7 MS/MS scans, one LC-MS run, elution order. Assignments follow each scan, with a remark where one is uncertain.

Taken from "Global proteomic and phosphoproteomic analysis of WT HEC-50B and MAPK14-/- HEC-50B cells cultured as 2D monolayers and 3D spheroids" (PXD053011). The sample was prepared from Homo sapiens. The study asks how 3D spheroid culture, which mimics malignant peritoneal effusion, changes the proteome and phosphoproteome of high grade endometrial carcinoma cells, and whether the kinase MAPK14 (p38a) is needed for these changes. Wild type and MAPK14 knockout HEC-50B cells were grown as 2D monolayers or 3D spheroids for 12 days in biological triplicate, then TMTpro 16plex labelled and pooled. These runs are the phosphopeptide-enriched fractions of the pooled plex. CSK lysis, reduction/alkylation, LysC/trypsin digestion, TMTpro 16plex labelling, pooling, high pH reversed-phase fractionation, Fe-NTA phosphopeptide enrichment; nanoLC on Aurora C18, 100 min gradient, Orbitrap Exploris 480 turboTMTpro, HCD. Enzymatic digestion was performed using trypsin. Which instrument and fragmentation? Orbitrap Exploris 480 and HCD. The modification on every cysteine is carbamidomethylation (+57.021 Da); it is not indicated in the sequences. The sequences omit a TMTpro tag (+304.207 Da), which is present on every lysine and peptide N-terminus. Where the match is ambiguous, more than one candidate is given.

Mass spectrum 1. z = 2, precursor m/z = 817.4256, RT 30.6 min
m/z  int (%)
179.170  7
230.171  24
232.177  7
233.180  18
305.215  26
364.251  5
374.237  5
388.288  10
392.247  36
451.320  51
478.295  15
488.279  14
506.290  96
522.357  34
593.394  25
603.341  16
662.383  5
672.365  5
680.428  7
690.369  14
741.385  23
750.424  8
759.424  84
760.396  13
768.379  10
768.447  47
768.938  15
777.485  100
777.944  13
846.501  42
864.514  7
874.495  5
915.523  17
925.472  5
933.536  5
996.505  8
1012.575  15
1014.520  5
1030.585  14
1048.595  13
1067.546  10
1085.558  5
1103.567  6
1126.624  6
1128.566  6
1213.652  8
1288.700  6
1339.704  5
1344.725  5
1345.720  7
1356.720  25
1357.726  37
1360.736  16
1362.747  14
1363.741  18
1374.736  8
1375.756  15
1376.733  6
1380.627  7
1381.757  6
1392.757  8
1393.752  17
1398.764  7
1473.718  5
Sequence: SNPSS(+79.97)PSAAK (prob. 0.85); SNPS(+79.97)SPSAAK (prob. 0.10)
PTMs: phosphorylation on S5; Source protein: MRG/MORF4L-binding protein (MRGBP, Q9NV56); Observed mass: 1632.837 Da; Specificity: one end was not made by the enzyme
Peak annotations for the leading candidate: 305.215 -> intact tag, 364.251 -> a1, 392.247 -> b1, 451.320 -> y1, 478.295 -> a2, 488.279 -> b2-H2O, 506.290 -> b2, 522.357 -> y2, 593.394 -> y3, 603.341 -> b3, 662.383 -> a4, 672.365 -> b4-H2O, 680.428 -> y4, 690.369 -> b4, 777.485 -> y5, 846.501 -> y6-H3PO4, 933.536 -> y7-H3PO4, 1014.520 -> b8-H3PO4, 1030.585 -> y8-H3PO4, 1085.558 -> b9-H3PO4, 1128.566 -> y8

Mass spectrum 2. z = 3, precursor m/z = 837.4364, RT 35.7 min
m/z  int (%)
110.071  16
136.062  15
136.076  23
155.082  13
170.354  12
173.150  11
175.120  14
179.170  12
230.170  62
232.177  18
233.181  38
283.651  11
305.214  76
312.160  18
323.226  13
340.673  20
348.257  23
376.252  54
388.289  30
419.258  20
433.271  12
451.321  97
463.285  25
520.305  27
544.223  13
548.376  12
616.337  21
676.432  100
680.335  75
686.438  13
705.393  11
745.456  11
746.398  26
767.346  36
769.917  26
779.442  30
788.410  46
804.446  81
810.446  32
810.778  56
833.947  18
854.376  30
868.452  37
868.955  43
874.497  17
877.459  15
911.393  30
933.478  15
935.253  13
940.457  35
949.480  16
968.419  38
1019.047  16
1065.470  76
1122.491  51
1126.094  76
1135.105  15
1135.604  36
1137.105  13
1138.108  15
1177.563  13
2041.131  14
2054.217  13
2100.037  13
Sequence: ASGPEACKQES(+79.97)PQK via the M+1 peak (prob. 0.98)
PTMs: phosphorylation on S11; Source protein: Protein Daple (CCDC88C, Q9P219); Observed mass: 2509.287 Da (M+1 peak)
Peak annotations: 305.214 -> intact tag, 348.257 -> a1, 376.252 -> b1, 451.321 -> y1, 463.285 -> b2, 520.305 -> b3, 676.432 -> y3, 705.393 -> b8++, 745.456 -> y4-H3PO4, 746.398 -> b5, 804.446 -> precursor-H3PO4+++, 833.947 -> b10++, 868.452 -> b11-H3PO4++, 868.955 -> b11-H3PO4++ 13C, 874.497 -> y5-H3PO4

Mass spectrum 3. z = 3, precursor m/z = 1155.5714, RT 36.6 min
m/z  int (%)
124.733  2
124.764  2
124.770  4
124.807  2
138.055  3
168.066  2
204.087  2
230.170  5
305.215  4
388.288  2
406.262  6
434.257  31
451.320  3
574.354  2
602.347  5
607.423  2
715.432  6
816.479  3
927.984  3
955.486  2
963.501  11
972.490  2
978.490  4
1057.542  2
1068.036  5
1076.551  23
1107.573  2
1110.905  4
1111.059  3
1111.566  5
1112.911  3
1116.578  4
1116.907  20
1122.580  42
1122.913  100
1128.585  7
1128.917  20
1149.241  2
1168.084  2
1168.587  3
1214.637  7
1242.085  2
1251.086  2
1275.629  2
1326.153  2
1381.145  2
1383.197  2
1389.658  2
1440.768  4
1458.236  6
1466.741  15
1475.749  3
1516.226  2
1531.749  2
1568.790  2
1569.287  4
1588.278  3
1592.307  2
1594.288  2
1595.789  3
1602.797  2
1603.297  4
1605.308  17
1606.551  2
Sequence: EPAITSQNS(+79.97)PEAREESTSSGNVSNRK via the M+1 peak (prob. 0.90)
PTMs: phosphorylation on S9; Source protein: Transcription elongation factor A protein 1 (TCEA1, P23193); Observed mass: 3463.692 Da (M+1 peak)
Peak annotations: 305.215 -> intact tag, 406.262 -> a1, 434.257 -> b1, 451.320 -> y1, 574.354 -> a3, 602.347 -> b3, 607.423 -> y2, 715.432 -> b4, 816.479 -> b5, 927.984 -> y14++, 963.501 -> y15++, 1068.036 -> y17-NH3++, 1076.551 -> y17++, 1111.059 -> y18-H3PO4++, 1111.566 -> y18-H3PO4++ 13C, 1122.580 -> precursor-H3PO4+++, 1122.913 -> precursor-H3PO4+++ 13C, 1128.585 -> b8-NH3, 1149.241 -> precursor-H2O+++, 1168.084 -> y19-H3PO4++, 1168.587 -> y19-H3PO4++ 13C, 1214.637 -> b9-H3PO4, 1275.629 -> y21-H3PO4++, 1326.153 -> y22-H3PO4++, 1440.768 -> y11, 1466.741 -> y25-H3PO4++

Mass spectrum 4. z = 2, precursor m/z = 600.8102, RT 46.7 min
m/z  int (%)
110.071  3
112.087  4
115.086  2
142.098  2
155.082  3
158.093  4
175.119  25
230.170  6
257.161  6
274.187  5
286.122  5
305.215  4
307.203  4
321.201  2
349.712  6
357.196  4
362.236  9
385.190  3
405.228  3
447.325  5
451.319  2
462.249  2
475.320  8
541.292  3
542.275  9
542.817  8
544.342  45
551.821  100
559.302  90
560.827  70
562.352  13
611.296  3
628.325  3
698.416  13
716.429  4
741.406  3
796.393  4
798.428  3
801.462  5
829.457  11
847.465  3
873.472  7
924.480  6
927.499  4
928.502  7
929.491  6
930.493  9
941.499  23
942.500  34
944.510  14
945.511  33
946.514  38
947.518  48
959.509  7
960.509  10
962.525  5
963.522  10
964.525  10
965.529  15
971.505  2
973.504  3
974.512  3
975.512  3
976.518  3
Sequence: GLS(+79.97)PGMVR (prob. 0.99)
PTMs: phosphorylation on S3; Source protein: Filamin-A (FLNA, P21333); Observed mass: 1199.606 Da; Specificity: one end was not made by the enzyme
Peak annotations: 112.087 -> immonium R-NH3, 155.082 -> PG internal, 158.093 -> y1-NH3, 175.119 -> y1, 257.161 -> y2-NH3, 274.187 -> y2, 286.122 -> PGM internal, 305.215 -> intact tag, 362.236 -> b1, 385.190 -> PGMV internal, 405.228 -> y3, 447.325 -> a2, 462.249 -> y4, 475.320 -> b2, 542.275 -> y5-NH3, 544.342 -> b3-H3PO4, 551.821 -> precursor-H3PO4++, 559.302 -> y5, 628.325 -> y6-H3PO4, 698.416 -> b5-H3PO4, 741.406 -> y7-H3PO4, 796.393 -> b5, 829.457 -> b6-H3PO4

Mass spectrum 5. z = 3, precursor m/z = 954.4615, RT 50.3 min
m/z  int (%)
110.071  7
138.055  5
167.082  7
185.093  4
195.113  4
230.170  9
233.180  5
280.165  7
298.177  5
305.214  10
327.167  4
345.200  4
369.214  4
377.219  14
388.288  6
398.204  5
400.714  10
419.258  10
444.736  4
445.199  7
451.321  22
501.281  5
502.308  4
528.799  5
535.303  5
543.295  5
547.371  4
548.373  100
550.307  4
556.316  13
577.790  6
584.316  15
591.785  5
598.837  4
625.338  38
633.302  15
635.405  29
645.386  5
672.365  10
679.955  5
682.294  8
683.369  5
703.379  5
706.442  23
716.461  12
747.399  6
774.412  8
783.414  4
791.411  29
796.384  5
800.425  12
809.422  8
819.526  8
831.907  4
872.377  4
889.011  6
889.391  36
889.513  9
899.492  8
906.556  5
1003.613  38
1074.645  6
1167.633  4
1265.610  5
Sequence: NHS(+79.97)PS(+79.97)PPVT(+79.97)PTGAAPSLASPK (prob. 0.98)
PTMs: phosphorylation on S3, phosphorylation on S5 and phosphorylation on T9; Source protein: NHS-like protein 1 (NHSL1, Q5SYE7); Observed mass: 2860.363 Da
Peak annotations: 110.071 -> immonium H, 167.082 -> PS-H2O internal, 185.093 -> PS internal, 195.113 -> PP internal, 280.165 -> PSL-H2O internal, 298.177 -> PSL internal, 305.214 -> intact tag, 327.167 -> PTGA internal, 369.214 -> APSL internal, 398.204 -> PTGAA internal, 419.258 -> b1, 445.199 -> b5-H3PO4++, 451.321 -> y1, 502.308 -> y7++, 548.373 -> y2, 556.316 -> b2, 591.785 -> b8-H3PO4++, 625.338 -> b3-H3PO4, 635.405 -> y3, 682.294 -> b9-H3PO4++, 706.442 -> y4, 791.411 -> y13++, 819.526 -> y5, 889.011 -> y16-H3PO4++, 889.391 -> b5-H3PO4, 889.513 -> y16-H3PO4++ 13C, 906.556 -> y6, 1003.613 -> y7, 1074.645 -> y8

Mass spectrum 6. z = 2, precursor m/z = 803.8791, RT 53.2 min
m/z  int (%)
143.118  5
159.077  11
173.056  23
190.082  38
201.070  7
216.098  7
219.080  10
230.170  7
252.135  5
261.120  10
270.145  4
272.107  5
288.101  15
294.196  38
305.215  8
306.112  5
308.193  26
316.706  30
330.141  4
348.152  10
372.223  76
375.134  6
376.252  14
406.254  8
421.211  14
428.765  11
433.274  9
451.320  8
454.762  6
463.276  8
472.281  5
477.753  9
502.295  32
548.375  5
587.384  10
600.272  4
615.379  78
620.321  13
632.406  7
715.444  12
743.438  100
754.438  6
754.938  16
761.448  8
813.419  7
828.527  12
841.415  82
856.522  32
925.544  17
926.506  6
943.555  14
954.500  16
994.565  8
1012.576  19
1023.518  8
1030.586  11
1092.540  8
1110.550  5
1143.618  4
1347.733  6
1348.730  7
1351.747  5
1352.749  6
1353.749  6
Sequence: AGS(+79.97)LQLSSMSAGN (prob. 0.99)
PTMs: phosphorylation on S3; Source protein: Cordon-bleu protein-like 1 (COBLL1, Q53SF7); Observed mass: 1605.744 Da; Specificity: one end was not made by the enzyme
Peak annotations: 159.077 -> SA internal, 173.056 -> y2-NH3, 190.082 -> y2, 201.070 -> SM-H2O internal, 216.098 -> SAG internal, 219.080 -> SM internal, 261.120 -> y3, 288.101 -> SSM-H2O internal, 305.215 -> intact tag, 306.112 -> SSM internal, 330.141 -> y4-H2O, 348.152 -> y4, 376.252 -> b1, 433.274 -> b2, 502.295 -> b3-H3PO4, 600.272 -> b3, 615.379 -> b4-H3PO4, 743.438 -> b5-H3PO4, 813.419 -> a5, 841.415 -> b5, 856.522 -> b6-H3PO4, 926.506 -> a6, 943.555 -> b7-H3PO4, 954.500 -> b6, 1023.518 -> b7-H2O, 1030.586 -> b8-H3PO4, 1110.550 -> b8-H2O

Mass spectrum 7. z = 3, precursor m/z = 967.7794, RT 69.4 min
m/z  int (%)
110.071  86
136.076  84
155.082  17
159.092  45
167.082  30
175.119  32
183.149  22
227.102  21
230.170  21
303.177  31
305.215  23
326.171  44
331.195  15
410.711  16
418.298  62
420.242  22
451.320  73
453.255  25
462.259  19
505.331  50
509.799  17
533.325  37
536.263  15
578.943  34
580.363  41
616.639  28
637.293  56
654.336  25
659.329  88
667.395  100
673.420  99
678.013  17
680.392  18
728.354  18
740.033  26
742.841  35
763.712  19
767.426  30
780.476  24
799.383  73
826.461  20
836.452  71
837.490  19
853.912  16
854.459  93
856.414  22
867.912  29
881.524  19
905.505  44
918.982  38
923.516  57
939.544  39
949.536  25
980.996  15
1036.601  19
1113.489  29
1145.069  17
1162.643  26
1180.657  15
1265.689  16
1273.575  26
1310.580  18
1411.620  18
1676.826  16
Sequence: LSPAYSLGSLTGAS(+79.97)PCQS(+79.97)PCVQR via the M+1 peak (prob. 0.80); LSPAYSLGSLT(+79.97)GASPCQS(+79.97)PCVQR via the M+1 peak (prob. 0.15)
Source protein: Pleckstrin homology-like domain family B member 1 (PHLDB1, Q86UU1); Observed mass: 2900.316 Da (M+1 peak)
Peak annotations for the leading candidate: 136.076 -> immonium Y, 175.119 -> y1, 303.177 -> y2, 305.215 -> intact tag, 418.298 -> b1, 505.331 -> b2, 659.329 -> y5, 673.420 -> b4, 728.354 -> y6-H3PO4, 856.414 -> y7-H3PO4, 905.505 -> b6-H2O, 923.516 -> b6, 1036.601 -> b7, 1113.489 -> y9-H3PO4, 1162.643 -> b9-H2O, 1180.657 -> b9